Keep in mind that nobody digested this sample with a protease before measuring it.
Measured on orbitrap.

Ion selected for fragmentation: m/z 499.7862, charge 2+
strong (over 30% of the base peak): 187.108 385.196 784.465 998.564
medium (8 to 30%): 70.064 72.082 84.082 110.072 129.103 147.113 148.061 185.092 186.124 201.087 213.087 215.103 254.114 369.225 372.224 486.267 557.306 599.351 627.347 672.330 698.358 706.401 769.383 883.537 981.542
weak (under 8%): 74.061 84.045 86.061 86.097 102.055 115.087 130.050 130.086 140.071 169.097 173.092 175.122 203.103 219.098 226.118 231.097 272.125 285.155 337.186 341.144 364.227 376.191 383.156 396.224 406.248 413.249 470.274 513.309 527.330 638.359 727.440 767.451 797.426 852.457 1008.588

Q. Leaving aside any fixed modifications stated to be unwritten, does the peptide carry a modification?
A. The answer is no.

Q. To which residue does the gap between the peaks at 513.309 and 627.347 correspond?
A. A residue mass of 114.043, that of asparagine (N), matches the observed gap of 114.038.

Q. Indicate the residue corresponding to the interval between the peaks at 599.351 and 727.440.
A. The step is 128.089; lysine (K) has residue mass 128.095 and matches it.

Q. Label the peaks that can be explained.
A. {"y1 +K": 147.11, "y3 +PQ": 372.22, "y4 +N": 486.27, "y5 +I": 599.35, "y6 +K": 727.44, "y6++": 364.23, "y7 +G": 784.47, "y8 +V": 883.54, "b2 +DV": 215.10, "b3 +G": 272.13, "b5 +KI": 513.31, "b6 +N": 627.35, "b8 +PQ": 852.46, "y1-H2O": 129.10, "y1-NH3": 130.09, "b3-H2O": 254.11, "a2": 187.11, "parent": 998.56, "GK internal": 186.12, "PQ internal": 226.12, "GKIN internal": 413.25, "imm. P": 70.06, "imm. V": 72.08, "imm. Q-NH3": 84.05, "imm. K-NH3": 84.08, "imm. L/I": 86.10}

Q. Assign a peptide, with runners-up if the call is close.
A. DVGKINPQK
Probability correct: 99%
Lower-ranked matches: none

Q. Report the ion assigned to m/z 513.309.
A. m/z 513.309, ion b5, the first 5 residues (DVGKI), charge 1+.